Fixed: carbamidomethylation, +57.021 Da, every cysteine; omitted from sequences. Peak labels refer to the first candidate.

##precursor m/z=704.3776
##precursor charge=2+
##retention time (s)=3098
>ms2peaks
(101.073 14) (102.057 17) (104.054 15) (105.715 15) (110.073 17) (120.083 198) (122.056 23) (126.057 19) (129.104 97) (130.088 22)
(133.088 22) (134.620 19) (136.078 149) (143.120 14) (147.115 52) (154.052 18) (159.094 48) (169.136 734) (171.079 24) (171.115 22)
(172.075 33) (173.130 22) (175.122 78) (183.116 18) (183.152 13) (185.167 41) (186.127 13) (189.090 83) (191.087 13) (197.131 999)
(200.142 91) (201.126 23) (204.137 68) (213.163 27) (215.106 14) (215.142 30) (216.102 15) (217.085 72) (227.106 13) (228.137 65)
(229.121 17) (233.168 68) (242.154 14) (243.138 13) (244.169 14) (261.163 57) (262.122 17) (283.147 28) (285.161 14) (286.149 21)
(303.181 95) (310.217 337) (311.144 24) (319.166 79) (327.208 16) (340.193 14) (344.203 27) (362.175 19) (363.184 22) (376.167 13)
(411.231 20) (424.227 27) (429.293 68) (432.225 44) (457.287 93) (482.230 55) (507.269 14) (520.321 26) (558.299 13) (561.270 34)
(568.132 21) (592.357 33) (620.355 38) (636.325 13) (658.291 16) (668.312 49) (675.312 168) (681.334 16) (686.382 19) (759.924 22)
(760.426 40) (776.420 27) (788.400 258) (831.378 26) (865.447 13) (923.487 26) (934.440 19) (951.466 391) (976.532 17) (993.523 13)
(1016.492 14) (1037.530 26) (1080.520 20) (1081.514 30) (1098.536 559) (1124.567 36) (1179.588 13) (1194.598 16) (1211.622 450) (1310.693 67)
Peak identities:
101.073  immonium Q
102.057  immonium E
120.083  immonium F
136.078  immonium Y
169.136  a2
175.122  y1
185.167  int. VI-28
197.131  b2
200.142  int. LN-28
213.163  int. VI
228.137  int. LN
233.168  int. IF-28
261.163  int. IF
283.147  int. FY-28
303.181  y2
310.217  b3
311.144  int. FY
424.227  int. IFY
429.293  a4
432.225  y3
457.287  b4
561.270  y4
592.357  a5
620.355  b5
658.291  y5-17
675.312  y5
788.400  y6
934.440  y7-17
951.466  y7
976.532  b8
1080.520  y8-18
1081.514  y8-17
1098.536  y8
1194.598  y9-17
1211.622  y9
1310.693  y10
ID: PVIFYLNEEQR, probability 0.99
Chemical formula: C65H98N16O19
Error: +15.1 ppm
Share of listed intensity explained: 76%
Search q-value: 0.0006
Protein match: Peptide methionine sulfoxide reductase MsrA (msrA, A0AAW8REB5)
Residues: 100-110
Observed mass: 1406.741 Da

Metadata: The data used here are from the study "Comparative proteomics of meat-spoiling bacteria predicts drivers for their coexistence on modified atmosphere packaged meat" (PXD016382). The sample: material: bacterial cells; medium: meat simulation medium; time: exponential growth phase. Enzymatic digestion was performed using trypsin. Instrument = Q Exactive HF-X; fragmentation = HCD.